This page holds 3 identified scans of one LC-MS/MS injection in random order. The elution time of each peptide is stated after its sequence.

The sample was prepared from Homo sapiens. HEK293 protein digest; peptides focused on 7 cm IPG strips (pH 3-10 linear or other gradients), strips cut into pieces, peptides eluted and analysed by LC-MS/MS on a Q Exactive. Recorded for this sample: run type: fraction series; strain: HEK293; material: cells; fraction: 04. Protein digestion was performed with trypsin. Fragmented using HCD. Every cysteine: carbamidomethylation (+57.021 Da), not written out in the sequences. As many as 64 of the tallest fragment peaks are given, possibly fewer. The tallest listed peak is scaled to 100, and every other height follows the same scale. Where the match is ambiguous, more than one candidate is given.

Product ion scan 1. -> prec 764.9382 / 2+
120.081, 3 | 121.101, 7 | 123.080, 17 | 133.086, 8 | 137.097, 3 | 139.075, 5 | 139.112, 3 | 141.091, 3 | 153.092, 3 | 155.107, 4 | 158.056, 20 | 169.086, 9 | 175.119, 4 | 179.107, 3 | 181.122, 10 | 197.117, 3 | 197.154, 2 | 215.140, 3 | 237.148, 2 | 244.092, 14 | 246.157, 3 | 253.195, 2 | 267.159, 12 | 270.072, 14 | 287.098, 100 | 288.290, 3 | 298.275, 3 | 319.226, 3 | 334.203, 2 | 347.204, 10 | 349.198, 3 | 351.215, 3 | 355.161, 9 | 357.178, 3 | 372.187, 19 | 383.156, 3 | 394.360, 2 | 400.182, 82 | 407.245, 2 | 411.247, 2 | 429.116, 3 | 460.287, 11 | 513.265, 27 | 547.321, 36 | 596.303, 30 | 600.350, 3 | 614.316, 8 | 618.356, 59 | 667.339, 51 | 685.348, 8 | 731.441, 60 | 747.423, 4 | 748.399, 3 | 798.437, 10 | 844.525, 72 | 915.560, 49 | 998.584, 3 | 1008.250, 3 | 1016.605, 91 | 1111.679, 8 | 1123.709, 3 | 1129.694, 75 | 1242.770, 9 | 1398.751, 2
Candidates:
  [Carbamyl]-NEILTAILASLTAR, almost certain
Labelled peaks:
* 175.119 = y1 +R
* 246.157 = y2 +A
* 347.204 = y3 +T
* 460.287 = y4 +L
* 547.321 = y5 +S
* 618.356 = y6 +A
* 731.441 = y7 +L
* 844.525 = y8 +I
* 915.560 = y9 +A
* 1016.605 = y10 +T
* 1129.694 = y11 +L
* 1242.770 = y12 +I
* 158.056 = b1 +[Carbamyl]-N
* 287.098 = b2 +E
* 400.182 = b3 +I
* 513.265 = b4 +L
* 614.316 = b5 +T
* 685.348 = b6 +A
* 798.437 = b7 +I
* 600.350 = y6-H2O
* 1111.679 = y11-H2O
* 270.072 = b2-NH3
* 383.156 = b3-NH3
* 596.303 = b5-H2O
* 667.339 = b6-H2O
* 372.187 = a3
* 215.140 = int(LT)
Elution time: 38.5 minutes

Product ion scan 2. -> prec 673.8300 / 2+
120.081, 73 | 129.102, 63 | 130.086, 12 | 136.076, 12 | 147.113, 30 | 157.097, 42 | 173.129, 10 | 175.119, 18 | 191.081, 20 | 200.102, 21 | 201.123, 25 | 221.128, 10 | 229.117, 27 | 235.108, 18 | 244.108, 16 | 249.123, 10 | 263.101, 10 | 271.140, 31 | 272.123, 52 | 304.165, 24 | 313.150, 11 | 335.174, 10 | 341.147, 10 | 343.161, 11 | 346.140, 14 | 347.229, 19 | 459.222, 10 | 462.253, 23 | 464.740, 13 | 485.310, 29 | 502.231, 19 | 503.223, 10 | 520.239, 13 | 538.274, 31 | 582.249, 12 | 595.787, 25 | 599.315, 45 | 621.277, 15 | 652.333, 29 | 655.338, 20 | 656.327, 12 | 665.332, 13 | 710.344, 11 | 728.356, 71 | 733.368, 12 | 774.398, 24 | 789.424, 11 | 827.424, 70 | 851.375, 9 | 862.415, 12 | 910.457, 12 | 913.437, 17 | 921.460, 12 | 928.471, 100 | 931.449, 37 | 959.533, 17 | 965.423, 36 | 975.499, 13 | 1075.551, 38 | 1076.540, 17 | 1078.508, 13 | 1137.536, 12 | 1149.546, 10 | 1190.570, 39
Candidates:
  [Carbamyl]-LDFTVEHDSLK, almost certain
Labelled peaks:
* 147.113 = y1 +K
* 347.229 = y3 +SL
* 462.253 = y4 +D
* 599.315 = y5 +H
* 728.356 = y6 +E
* 827.424 = y7 +V
* 928.471 = y8 +T
* 464.740 = y8++
* 538.274 = y9++ +F
* 1190.570 = y10 +D
* 595.787 = y10++
* 157.097 = b1 +[Carbamyl]-L
* 272.123 = b2 +D
* 520.239 = b4 +FT
* 130.086 = y1-NH3
* 710.344 = y6-H2O
* 910.457 = y8-H2O
* 502.231 = b4-H2O
* 129.102 = a1
* 173.129 = int(TV-CO)
* 201.123 = int(TV)
* 221.128 = int(FT-CO)
* 229.117 = int(VE)
* 235.108 = int(DF-CO)
* 249.123 = int(FT)
* 263.101 = int(DF)
* 120.081 = imm. F
Elution time: 24.8 minutes

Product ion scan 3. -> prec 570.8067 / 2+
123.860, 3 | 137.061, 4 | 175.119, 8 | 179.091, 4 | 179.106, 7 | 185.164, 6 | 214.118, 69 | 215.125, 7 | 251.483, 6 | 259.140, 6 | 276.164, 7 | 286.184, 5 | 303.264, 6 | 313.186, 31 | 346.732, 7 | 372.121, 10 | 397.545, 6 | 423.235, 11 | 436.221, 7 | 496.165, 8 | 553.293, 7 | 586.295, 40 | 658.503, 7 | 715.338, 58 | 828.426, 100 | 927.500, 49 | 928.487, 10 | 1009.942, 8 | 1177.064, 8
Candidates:
  [Carbamyl]-AVVLEYFTR, almost certain
Labelled peaks:
* 175.119 = y1 +R
* 276.164 = y2 +T
* 423.235 = y3 +F
* 586.295 = y4 +Y
* 715.338 = y5 +E
* 828.426 = y6 +L
* 927.500 = y7 +V
* 214.118 = b2 +[Carbamyl]-AV
* 313.186 = b3 +V
* 259.140 = y2-NH3
Elution time: 34.5 minutes